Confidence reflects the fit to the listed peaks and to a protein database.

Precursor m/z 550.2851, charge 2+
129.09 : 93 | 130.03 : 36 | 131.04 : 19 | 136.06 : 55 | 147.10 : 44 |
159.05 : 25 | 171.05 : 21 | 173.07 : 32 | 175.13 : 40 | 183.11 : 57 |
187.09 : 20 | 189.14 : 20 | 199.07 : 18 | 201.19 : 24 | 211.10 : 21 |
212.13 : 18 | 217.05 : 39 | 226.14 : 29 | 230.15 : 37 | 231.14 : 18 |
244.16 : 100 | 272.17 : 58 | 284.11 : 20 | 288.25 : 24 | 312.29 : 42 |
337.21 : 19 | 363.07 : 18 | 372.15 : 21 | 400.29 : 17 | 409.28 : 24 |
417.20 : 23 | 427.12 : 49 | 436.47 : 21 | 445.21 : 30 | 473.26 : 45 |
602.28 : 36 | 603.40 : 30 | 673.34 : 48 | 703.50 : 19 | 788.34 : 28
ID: [Ammonia-loss]-QVTDAETKPK
Est. probability: 0.99
Modifications: ammonia loss on the N-terminus | Chemical formula: C47H78N12O18 | Intensity explained: 48% | Bond coverage: 8 of 9
Fragment matches:
- 147.10: y1+ +K
- 244.16: y2+ +P
- 372.15: y3+ +K
- 473.26: y4+ +T
- 602.28: y5+ +E
- 673.34: y6+ +A
- 337.21: y6++
- 788.34: y7+ +D
- 445.21: y8++ +T
- 211.10: b2+ +[Ammonia-loss]-QV
- 427.12: b4+ +TD
- 129.09: y1-H2O+
- 226.14: y2-H2O+
- 183.11: a2+
- 284.11: a3+

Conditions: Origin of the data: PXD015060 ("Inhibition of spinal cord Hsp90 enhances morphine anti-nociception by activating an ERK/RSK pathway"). Sample from Mus musculus. Sample conditions: material: spinal cord lysate; extract: SDS-PAGE gel slice, in-gel trypsin digest. Data acquired on Orbitrap Fusion Lumos. Fragment tolerance: 0.5 m/z.